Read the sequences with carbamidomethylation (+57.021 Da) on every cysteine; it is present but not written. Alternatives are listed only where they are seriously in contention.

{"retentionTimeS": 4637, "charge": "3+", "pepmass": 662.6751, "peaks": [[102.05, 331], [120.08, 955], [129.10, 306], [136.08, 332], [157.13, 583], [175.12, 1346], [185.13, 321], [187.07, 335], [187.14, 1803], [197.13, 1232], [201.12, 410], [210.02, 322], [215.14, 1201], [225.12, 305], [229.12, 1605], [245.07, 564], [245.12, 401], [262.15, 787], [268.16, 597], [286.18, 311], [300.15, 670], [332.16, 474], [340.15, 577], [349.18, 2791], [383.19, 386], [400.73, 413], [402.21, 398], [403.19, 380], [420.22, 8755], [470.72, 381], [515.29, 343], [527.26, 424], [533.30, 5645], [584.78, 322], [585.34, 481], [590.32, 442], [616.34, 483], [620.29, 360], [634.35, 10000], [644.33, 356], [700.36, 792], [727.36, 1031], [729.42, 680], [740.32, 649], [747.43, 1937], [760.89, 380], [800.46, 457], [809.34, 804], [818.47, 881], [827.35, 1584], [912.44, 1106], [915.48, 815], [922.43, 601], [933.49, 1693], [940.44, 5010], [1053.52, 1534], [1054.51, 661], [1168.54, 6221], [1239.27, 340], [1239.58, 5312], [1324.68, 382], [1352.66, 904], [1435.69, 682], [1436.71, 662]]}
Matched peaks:
102.05 Imm-E
157.13 int(AL-CO)
175.12 y1
185.13 int(AL)
187.07 int(DA)
187.14 int(LT-CO)
197.13 a2
201.12 int(SL)
215.14 int(LT)
225.12 b2
229.12 int(LD)
245.07 int(DE)
245.12 y2-NH3
262.15 y2
268.16 int(ALT-H2O)
286.18 int(ALT)
300.15 int(LDA)
332.16 y3-NH3
340.15 b3
349.18 y3
400.73 y8-H2O++
402.21 y4-H2O
403.19 y4-NH3
420.22 y4
470.72 b8++
515.29 y5-H2O
527.26 b9++
533.30 y5
584.78 b10++
616.34 y6-H2O
620.29 b11++
634.35 y6
727.36 b13++
729.42 y7-H2O
740.32 b6
747.43 y7
800.46 y8-H2O
809.34 b7-H2O
818.47 y8
827.35 b7
912.44 a8
915.48 y9-H2O
922.43 b8-H2O
933.49 y9
940.44 b8
1053.52 b9
1054.51 b9 isotope
1168.54 b10
1239.58 b11
1324.68 a12
1352.66 b12
Candidate: [-17.0265]-QLDEDRSLLDALTLASSR (99%)
Formula: C83H140N24O32 | Error: -1.5 ppm | Intensity explained: 92% | Bond coverage: 14 of 17 | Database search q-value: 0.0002 | Residues whose order the peaks leave open: Q1-L2, E4-R6

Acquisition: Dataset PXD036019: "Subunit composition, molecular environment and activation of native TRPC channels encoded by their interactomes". The study covers Mus musculus and Rattus norvegicus. Recorded for this sample: material: brain plasma membrane-enriched fraction; genotype: TRPC1 knockout; treatment: affinity purification with anti-TRPC1 antibodies (1A+1B); extract: solubilised in ComplexioLyte CL-91. The protease here was trypsin.